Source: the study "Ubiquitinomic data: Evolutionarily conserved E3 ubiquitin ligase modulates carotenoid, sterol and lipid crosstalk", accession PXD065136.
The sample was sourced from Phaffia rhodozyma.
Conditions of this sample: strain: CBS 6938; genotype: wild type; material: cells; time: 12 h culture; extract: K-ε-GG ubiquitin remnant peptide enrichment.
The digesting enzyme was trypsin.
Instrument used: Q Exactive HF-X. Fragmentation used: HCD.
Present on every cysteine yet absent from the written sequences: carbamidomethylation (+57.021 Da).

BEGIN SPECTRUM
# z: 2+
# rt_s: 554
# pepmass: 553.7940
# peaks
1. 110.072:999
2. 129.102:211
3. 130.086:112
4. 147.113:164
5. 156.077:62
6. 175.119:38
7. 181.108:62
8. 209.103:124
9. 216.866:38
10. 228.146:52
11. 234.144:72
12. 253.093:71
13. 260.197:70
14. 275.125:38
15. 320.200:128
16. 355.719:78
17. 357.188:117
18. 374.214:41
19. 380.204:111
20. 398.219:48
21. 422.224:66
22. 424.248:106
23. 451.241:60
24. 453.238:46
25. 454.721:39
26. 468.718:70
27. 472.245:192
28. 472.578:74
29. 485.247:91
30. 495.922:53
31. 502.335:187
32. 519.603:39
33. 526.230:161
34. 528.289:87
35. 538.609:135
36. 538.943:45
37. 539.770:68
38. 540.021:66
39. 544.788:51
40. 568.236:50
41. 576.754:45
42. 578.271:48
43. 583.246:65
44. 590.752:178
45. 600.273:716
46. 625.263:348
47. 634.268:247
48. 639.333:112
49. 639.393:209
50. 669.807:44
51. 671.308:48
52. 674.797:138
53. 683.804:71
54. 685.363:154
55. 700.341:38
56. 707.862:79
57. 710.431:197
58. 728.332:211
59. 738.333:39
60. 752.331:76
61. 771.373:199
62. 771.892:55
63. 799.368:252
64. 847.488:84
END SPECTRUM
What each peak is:
mz,ion
147.113,y_1
234.144,y_2
422.224,y_4
685.363,b_7
129.102,y_1-H2O
130.086,y_1-NH3
544.788,prec-H2O++
Candidate sequences:
#1 RSGVAVDTSSK (very likely)
Mods: none
Formula: C44H79N15O18
Mass error: +0.6 ppm
Intensity explained: 10%
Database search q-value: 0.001
Source protein: Mbf1-domain-containing protein (A0A0F7SQ58)
Protein's organism: Phaffia rhodozyma
Measured neutral mass: 1105.573 Da
Order not shown by the fragments: R1-D7, T8-S9